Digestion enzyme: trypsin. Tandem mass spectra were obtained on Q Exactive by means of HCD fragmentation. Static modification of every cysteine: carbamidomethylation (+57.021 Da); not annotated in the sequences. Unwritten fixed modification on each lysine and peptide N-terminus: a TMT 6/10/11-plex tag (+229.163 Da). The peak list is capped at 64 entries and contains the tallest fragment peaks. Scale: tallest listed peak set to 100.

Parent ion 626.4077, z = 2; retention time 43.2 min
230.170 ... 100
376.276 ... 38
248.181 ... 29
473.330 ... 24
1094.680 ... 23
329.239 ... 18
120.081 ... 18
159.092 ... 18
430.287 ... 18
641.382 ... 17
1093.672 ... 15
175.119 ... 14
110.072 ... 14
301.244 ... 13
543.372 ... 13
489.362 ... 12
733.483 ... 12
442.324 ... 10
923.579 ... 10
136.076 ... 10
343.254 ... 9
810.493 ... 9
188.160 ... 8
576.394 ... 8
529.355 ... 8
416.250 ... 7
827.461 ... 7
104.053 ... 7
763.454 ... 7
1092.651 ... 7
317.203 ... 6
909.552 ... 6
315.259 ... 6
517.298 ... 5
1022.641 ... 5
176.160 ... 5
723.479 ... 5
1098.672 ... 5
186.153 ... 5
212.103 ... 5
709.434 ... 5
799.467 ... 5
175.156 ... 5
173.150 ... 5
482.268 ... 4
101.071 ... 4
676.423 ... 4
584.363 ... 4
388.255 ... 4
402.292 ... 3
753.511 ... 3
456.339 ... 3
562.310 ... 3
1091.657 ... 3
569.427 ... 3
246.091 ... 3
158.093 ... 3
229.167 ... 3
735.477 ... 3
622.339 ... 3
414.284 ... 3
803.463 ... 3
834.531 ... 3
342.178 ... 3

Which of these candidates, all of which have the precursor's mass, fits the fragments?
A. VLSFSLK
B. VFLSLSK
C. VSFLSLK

VLSFSLK, labeled A.

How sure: 95%
What each peak is: 376.276 (y1 +K); 489.362 (y2 +L); 576.394 (y3 +S); 810.493 (y5 +SF); 923.579 (y6 +L); 329.239 (b1 +V); 442.324 (b2 +L); 529.355 (b3 +S); 676.423 (b4 +F); 763.454 (b5 +S); 301.244 (a1); 120.081 (immonium F); 230.170 (whole tag)